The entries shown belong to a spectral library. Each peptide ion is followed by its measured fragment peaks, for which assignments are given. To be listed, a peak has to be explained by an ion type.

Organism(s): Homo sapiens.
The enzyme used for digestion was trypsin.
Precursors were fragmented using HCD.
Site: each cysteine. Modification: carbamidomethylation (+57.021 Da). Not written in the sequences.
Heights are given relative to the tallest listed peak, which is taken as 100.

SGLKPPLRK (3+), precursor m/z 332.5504
117.066 10 a2
129.103 100 y1-H2O
130.087 4 y1-NH3
143.118 8 internal GL-CO
145.061 9 b2
147.113 5 y1
171.113 2 internal GL
226.155 1 internal KP
240.134 2 b3-H2O
242.186 6 internal LK
258.145 8 b3
286.187 1 y2-NH3
303.214 5 y2
305.706 3 y5++
367.245 2 internal PLR
368.229 2 b4-H2O
396.261 2 internal GLKP
416.300 8 y3
454.809 1 y8++
464.299 6 internal PPLR
496.325 2 y4-NH3
513.352 30 y4
593.378 6 y5-NH3
610.404 86 y5
738.498 3 y6
Confidence: very strong

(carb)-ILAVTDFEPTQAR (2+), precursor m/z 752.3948
120.081 29 Imm-F
129.102 35 a1
157.097 36 b1
158.092 5 y1-NH3
175.119 17 y1
185.128 5 internal LA
201.124 6 internal VT
230.114 4 internal TQ
242.187 4 a2
270.181 100 b2
272.163 3 internal AVT
277.118 5 internal FE
341.219 52 b3
357.190 3 y3-NH3
523.328 3 b5-H2O
555.289 9 y5-NH3
572.315 50 y5
701.358 12 y6
848.427 35 y7
963.453 18 y8
1064.499 39 y9
1163.571 15 y10
1234.609 6 y11
Confidence: very strong

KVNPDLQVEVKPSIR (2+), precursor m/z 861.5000
175.119 22 y1
201.124 5 internal SI
212.104 8 internal NP
213.088 5 internal PD
324.203 13 b3-H2O
325.188 27 b3-NH3
342.213 37 b3
472.289 54 y4
554.293 23 b5
600.383 10 y5
699.458 22 y6
747.914 8 y13++
748.416 10 y13++ isotope
828.496 26 y7
894.516 7 b8
927.565 36 y8
1055.626 32 y9
1168.719 34 y10
1380.781 100 y12
Confidence: very strong

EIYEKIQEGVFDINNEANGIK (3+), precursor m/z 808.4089
120.081 76 Imm-F
129.102 100 y1-H2O
130.086 22 y1-NH3
136.076 73 Imm-Y
147.113 44 y1
215.139 100 a2
225.123 10 b2-H2O
243.133 30 b2
260.196 20 y2
317.217 17 y3
358.135 13 internal NNE
388.185 11 b3-H2O
414.233 10 y4-NH3
431.259 29 y4
502.297 41 y5
631.339 19 y6
745.383 28 y7
758.407 20 b6-H2O
842.396 22 y8-NH3
859.425 64 y8
1087.532 36 y10
Confidence: very strong

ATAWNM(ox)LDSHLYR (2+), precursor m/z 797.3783
110.072 16 Imm-H
136.076 12 Imm-Y
145.098 15 a2
155.082 39 b2-H2O
159.092 90 Imm-W
173.092 17 b2
175.120 37 y1
226.119 47 b3-H2O
230.129 14 internal AW-CO
244.130 9 b3
258.125 16 internal AW
262.086 8 internal NM(ox)
301.129 10 internal WN
338.183 59 y2
372.169 8 internal AWN
402.215 19 a4
430.210 13 b4
451.267 36 y3
527.228 11 b5-NH3
544.255 6 b5
550.781 4 y9-CH4SO++
551.283 4 y9-CH4SO++ isotope
582.779 19 y9++
588.332 24 y4
627.295 9 b6-CH4SO
643.821 18 y10-CH4SO++
666.813 21 y10-H2O++
667.308 40 y10-NH3++
674.264 9 b6-NH3
675.360 100 y5
675.818 37 y10++
679.338 19 y11-CH4SO++
691.292 8 b6
711.338 41 y11++
761.862 9 y12++
765.386 37 parent-CH4SO++
765.885 40 parent-CH4SO++ isotope
773.363 7 y6-NH3
788.373 21 parent-H2O++
788.868 30 parent-NH3++
790.384 92 y6
903.471 93 y7
986.509 40 y8-CH4SO
1050.506 33 y8
1100.552 57 y9-CH4SO
1164.551 58 y9
1286.632 10 y10-CH4SO
1332.628 4 y10-H2O
1333.614 8 y10-NH3
1350.631 17 y10
1357.663 4 y11-CH4SO
1421.675 14 y11
Confidence: very strong